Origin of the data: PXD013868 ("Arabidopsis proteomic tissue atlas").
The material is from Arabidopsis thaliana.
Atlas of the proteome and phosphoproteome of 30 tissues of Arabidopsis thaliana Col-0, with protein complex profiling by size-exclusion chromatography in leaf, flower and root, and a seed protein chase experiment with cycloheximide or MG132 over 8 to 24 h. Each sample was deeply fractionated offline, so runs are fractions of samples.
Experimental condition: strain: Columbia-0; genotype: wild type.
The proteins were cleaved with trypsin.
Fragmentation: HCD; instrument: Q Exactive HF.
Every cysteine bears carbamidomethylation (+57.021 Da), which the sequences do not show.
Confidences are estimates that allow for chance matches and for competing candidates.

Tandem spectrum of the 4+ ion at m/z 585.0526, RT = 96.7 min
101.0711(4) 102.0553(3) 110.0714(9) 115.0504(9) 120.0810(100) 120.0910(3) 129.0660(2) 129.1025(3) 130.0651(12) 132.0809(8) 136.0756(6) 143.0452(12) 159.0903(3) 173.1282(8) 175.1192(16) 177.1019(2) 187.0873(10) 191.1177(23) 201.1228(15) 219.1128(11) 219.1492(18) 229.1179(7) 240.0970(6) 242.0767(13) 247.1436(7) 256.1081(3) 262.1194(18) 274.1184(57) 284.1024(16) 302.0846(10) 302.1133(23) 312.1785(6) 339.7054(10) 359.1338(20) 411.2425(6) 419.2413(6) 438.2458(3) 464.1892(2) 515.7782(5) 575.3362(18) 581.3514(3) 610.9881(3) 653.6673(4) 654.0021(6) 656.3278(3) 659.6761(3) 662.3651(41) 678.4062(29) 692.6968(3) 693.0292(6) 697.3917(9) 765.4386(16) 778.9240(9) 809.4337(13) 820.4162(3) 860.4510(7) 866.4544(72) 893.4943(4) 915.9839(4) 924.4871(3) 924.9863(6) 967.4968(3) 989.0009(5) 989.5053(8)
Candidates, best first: {"[+43.0058]-AFVEQYYHILHQSPGLVHR": "75%"}
Neutral mass: 2336.181 Da
Ions assigned:
  175.1192 y1+
  312.1785 y2+
  411.2425 y3+
  581.3514 y5+
  678.4062 y6+
  339.7054 y6++
  765.4386 y7+
  893.4943 y8+
  515.7782 y9++
  697.3917 y12++
  778.9240 y13++
  860.4510 y14++
  924.4871 y15++
  989.0009 y16++
  659.6761 y16+++
  692.6968 y17+++
  115.0504 b1+
  262.1194 b2+
  438.2458 y8-H2O++
  915.9839 y15-NH3++
  464.1892 int(YYH)
  101.0711 immonium Q
  102.0553 immonium E
  110.0714 immonium H
  120.0810 immonium F
  136.0756 immonium Y
  693.0292 y17+++ iso1
  924.9863 y15++ iso1
  989.5053 y16++ iso1